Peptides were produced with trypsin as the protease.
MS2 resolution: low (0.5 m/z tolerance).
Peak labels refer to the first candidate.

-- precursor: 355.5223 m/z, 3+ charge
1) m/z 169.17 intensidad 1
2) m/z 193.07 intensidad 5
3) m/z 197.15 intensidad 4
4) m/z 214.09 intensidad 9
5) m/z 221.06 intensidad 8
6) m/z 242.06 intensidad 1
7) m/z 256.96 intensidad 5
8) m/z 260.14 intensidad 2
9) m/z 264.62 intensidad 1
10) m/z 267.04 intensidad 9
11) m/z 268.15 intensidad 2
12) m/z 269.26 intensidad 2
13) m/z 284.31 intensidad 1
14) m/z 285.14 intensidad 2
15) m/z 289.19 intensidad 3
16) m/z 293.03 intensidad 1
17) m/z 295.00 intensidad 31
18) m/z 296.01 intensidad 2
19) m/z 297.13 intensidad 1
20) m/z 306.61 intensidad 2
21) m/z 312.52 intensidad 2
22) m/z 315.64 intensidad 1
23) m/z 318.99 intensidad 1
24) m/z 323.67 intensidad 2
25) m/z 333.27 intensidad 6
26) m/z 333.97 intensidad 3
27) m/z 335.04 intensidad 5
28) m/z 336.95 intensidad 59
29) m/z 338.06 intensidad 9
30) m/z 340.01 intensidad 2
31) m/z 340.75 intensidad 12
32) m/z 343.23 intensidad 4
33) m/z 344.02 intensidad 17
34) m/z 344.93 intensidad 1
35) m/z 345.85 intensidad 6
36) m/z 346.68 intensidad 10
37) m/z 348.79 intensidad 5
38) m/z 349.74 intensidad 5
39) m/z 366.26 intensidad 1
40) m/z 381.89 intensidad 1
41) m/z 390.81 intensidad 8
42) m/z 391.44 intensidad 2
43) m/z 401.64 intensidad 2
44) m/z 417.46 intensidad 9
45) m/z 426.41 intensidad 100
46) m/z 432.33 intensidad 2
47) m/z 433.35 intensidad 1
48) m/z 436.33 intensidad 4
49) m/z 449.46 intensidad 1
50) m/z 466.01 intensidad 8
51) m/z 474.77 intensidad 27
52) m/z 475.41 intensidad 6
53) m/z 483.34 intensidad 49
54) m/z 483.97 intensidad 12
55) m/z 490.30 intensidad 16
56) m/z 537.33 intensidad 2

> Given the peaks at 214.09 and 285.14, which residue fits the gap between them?
That is a gap of 71.05, so it matches alanine (A) (residue mass 71.04).

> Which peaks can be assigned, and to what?
  289.19 y(2)
  436.33 y(3)
  269.26 y(4)(2+)
  333.27 y(5)(2+)
  390.81 y(6)(2+)
  426.41 y(7)(2+)
  483.34 y(8)(2+)
  214.09 b(2)
  285.14 b(3)
  417.46 y(7)-H2O(2+)
  267.04 b(3)-H2O

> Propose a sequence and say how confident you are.
VNADKTFNR, probability 99%

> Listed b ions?
b2 and b3.

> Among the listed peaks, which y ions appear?
y2, y3, y4, y5, y6, y7 and y8.

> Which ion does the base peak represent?
The peak at m/z 426.41 is assigned to y(7)(2+), which represents the last 7 residues (ADKTFNR), charge 2+.

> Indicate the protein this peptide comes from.
AprA (aprA, A8JZM3, Bathymodiolus thermophilus), residues 157 to 165 (not unique: other genes encoding it, 1).